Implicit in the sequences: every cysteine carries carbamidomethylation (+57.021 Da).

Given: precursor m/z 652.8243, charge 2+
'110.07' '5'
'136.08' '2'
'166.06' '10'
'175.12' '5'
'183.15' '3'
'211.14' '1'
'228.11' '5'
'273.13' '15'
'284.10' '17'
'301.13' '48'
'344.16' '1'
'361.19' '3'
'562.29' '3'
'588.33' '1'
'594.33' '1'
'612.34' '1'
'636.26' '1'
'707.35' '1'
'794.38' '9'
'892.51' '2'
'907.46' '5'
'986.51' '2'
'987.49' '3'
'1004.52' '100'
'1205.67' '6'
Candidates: {"YHPLSSCLTAR": 0.99}
Elemental formula: C56H89N17O17S; Theoretical neutral mass: 1303.6343 Da; Precursor neutral mass: 1303.634 Da; Order not shown by the fragments: Y1-H2, S6-A10
Fragment ions: 110.07 [immonium H], 136.08 [immonium Y], 175.12 [y1], 183.15 [int PL-CO], 211.14 [int PL], 273.13 [a2], 301.13 [b2], 562.29 [y10-H2O 2+], 707.35 [y6], 794.38 [y7], 907.46 [y8], 986.51 [y9-H2O], 987.49 [y9-NH3], 1004.52 [y9]

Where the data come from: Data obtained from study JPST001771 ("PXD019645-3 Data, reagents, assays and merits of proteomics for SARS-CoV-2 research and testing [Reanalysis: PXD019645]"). Recorded for this sample: material: cells. Proteins were subjected to digestion with trypsin. The experiment used Orbitrap Fusion Lumos as its mass spectrometer.